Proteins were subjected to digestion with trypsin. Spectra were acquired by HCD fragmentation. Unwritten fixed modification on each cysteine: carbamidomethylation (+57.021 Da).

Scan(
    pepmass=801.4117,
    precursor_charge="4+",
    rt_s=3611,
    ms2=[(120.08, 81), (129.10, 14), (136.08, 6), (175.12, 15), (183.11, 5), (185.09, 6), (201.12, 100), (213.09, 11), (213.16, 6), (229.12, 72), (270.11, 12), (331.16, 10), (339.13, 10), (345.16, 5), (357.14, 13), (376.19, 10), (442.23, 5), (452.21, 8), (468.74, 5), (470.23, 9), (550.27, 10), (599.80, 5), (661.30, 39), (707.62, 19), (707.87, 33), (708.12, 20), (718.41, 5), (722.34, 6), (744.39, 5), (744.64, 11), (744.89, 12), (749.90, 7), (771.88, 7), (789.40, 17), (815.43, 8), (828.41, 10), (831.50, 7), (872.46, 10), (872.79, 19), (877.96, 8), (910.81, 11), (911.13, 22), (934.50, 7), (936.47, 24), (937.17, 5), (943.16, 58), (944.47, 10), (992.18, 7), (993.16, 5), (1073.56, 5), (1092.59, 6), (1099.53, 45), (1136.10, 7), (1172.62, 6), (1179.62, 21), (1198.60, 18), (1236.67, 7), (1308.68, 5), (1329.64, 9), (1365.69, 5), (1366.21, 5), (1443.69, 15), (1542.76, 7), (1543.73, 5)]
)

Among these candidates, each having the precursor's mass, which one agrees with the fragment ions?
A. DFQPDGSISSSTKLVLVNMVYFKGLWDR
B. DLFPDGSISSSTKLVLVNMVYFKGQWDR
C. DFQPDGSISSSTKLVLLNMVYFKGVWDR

B fits best. Match counts for b and y ions: 1 for A, 26 for B and 1 for C.

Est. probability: 99%
Assigned peaks:
175.12  y1 +R
661.30  y5
789.40  y6 +K
936.47  y7 +F
468.74  y7++
1099.53  y8 +Y
550.27  y8++
1198.60  y9 +V
599.80  y9++
1329.64  y10 +M
1443.69  y11 +N
722.34  y11++
1542.76  y12 +V
771.88  y12++
877.96  y14++ +VL
934.50  y15++ +L
1092.59  y18++ +STK
1136.10  y19++ +S
1179.62  y20++ +S
872.46  y23+++ +GSI
1365.69  y24++ +D
910.81  y24+++
943.16  y25+++ +P
707.62  y25++++
992.18  y26+++ +F
229.12  b2 +DL
376.19  b3 +F
201.12  a2
185.09  internal PD-CO
213.09  internal PD
213.16  internal LV
270.11  internal PDG
345.16  internal VNM
357.14  internal PDGS
470.23  internal PDGSI
120.08  immonium F
136.08  immonium Y
707.87  y25++++ isotope
708.12  y25++++ 2nd isotope
872.79  y23+++ isotope
911.13  y24+++ isotope